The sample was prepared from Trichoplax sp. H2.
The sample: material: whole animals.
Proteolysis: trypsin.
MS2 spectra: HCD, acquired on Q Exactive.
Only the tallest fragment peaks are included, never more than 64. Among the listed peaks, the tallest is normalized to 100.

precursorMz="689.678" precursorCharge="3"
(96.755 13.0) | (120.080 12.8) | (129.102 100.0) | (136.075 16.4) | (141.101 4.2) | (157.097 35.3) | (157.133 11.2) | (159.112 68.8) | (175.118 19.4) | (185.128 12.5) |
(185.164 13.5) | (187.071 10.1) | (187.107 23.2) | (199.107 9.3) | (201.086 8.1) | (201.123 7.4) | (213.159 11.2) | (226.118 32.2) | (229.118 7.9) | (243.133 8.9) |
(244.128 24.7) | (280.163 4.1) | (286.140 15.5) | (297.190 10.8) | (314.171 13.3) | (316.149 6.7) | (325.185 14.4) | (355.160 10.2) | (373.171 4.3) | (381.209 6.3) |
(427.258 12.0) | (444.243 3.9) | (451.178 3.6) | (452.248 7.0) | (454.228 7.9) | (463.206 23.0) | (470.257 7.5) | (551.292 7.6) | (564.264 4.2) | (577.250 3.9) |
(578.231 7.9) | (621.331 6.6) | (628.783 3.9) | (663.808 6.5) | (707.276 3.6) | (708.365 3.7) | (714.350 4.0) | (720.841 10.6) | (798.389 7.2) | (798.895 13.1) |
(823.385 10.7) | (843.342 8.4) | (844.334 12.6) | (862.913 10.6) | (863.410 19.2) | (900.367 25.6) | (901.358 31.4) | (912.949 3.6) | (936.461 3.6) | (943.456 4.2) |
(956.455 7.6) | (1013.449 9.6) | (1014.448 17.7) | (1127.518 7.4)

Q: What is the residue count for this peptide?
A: The peptide has 20 residues.

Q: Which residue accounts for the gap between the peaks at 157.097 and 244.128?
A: Gap 87.031: serine (S), residue mass 87.032.

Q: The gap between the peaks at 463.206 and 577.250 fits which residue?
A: With a residue mass of 114.043, asparagine (N) matches the gap of 114.044.

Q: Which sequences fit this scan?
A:
1. GVSVEGVLAELIGHENGC(+57.02)AR	0.99

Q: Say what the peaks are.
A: 175.12 y1, 463.21 y4, 577.25 y5, 843.34 y7, 900.37 y8, 1013.45 y9, 663.81 y12^2, 798.39 y15^2, 862.91 y16^2, 157.10 b2, 244.13 b3, 226.12 b3-H2O, 325.19 b4-H2O, 454.23 b5-H2O, 129.10 a2, 286.14 int. VEG, 314.17 int. LAE, 316.15 int. SVE, 373.17 int. SVEG, 798.90 y15^2 13C, 863.41 y16^2 13C

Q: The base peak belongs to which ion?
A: At m/z 129.102: a2, corresponding to the first 2 residues (GV), charge 1+, minus CO.

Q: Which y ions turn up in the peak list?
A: y1, y4, y5, y7, y8, y9, y12, y15 and y16.